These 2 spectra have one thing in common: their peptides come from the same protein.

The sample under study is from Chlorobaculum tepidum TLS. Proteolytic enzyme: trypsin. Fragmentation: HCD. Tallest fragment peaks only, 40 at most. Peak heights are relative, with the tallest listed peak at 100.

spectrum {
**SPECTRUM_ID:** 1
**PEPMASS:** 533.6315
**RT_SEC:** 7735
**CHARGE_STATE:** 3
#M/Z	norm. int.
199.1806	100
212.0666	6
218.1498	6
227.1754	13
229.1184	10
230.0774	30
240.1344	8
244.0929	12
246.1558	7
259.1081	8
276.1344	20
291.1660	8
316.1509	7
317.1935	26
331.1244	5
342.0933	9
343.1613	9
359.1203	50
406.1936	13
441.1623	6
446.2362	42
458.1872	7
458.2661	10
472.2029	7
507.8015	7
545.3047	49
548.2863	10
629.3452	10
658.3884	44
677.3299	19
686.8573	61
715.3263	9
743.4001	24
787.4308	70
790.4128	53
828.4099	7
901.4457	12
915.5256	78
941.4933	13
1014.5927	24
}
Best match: LIDNEVKEIVEAAR
Assignment confidence: 0.99
What each peak is:
mz,ion
246.16,y2+
317.19,y3+
446.24,y4+
545.30,y5+
658.39,y6+
787.43,y7+
915.53,y8+
458.27,y8++
1014.59,y9+
507.80,y9++
629.35,y11++
686.86,y12++
743.40,y13++
227.18,b2+
941.49,b8+
199.18,a2+
229.12,internal ID
230.08,internal DN
244.09,internal NE
343.16,internal IDN
359.12,internal DNE
458.19,internal DNEV
472.20,internal IDNE

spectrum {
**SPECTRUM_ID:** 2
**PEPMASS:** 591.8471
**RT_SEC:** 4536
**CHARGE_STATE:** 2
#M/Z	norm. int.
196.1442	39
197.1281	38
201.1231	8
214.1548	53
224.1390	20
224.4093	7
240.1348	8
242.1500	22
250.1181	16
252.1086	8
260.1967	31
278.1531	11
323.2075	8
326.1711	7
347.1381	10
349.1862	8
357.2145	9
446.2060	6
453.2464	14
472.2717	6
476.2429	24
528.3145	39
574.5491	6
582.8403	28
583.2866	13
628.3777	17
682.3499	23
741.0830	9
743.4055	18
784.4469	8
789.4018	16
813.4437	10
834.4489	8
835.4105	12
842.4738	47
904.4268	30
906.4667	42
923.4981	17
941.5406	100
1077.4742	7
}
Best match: QIVVDRPDLK
Assignment confidence: 0.99
What each peak is:
mz,ion
260.20,y2+
472.27,y4+
628.38,y5+
743.41,y6+
842.47,y7+
941.54,y8+
242.15,b2+
923.50,b8+
357.21,y3-H2O+
224.14,b2-H2O+
323.21,b3-H2O+
906.47,b8-NH3+
453.25,b8-H2O++
214.15,a2+
582.84,parent-H2O++
326.17,internal PDL

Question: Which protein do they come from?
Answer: ATP-dependent zinc metalloprotease FtsH (ftsH-1, Q8KG41).

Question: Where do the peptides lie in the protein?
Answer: QIVVDRPDLK (362-371), LIDNEVKEIVEAAR (587-600).

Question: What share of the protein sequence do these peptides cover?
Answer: Coverage: 24 of 706 residues, 3%.